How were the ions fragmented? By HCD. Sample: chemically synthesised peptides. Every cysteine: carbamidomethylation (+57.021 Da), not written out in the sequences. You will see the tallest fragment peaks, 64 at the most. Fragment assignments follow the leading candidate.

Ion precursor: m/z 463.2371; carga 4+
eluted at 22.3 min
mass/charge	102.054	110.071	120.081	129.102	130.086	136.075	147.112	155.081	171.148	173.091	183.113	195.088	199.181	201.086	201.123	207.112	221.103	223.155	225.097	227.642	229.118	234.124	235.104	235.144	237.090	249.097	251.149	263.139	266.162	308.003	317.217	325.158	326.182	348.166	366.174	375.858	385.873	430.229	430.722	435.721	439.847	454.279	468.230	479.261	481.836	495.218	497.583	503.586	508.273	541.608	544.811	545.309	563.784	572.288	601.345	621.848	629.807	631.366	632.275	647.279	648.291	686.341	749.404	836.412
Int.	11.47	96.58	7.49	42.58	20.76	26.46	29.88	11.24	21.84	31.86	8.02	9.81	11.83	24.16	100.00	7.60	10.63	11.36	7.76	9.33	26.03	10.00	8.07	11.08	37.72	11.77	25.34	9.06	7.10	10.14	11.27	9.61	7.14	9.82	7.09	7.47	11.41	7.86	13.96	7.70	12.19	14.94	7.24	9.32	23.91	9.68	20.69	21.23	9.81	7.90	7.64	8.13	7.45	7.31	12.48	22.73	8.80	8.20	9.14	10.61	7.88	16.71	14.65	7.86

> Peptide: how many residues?
A total of 16 residues.

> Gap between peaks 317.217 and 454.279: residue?
A difference of 137.062 is observed; it matches histidine (H), residue mass 137.059.

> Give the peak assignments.
201.123 -> a2, 110.071 -> immonium H, 129.102 -> y1-H2O, 147.112 -> y1, 229.118 -> b2, 251.149 -> int. LH, 503.586 -> y13+++, 130.086 -> y1-NH3, 686.341 -> y12++, 454.279 -> y4, 749.404 -> y7, 430.722 -> y8-NH3++, 102.054 -> immonium E, 223.155 -> int. LH-CO, 317.217 -> y3, 195.088 -> int. HG, 495.218 -> int. HLDE, 325.158 -> b8+++, 227.642 -> y4++, 479.261 -> b4, 629.807 -> y11++, 430.229 -> y8-H2O++, 836.412 -> b7, 572.288 -> y10++, 366.174 -> int. HLD

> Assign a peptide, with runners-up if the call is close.
DILHLDEHQGTHHGLK (confident)

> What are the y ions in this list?
y1, y3, y4, y7, y10, y11, y12 and y13.

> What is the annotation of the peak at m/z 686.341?
Ion y12++ is the peak at m/z 686.341: the last 12 residues (LDEHQGTHHGLK), charge 2+.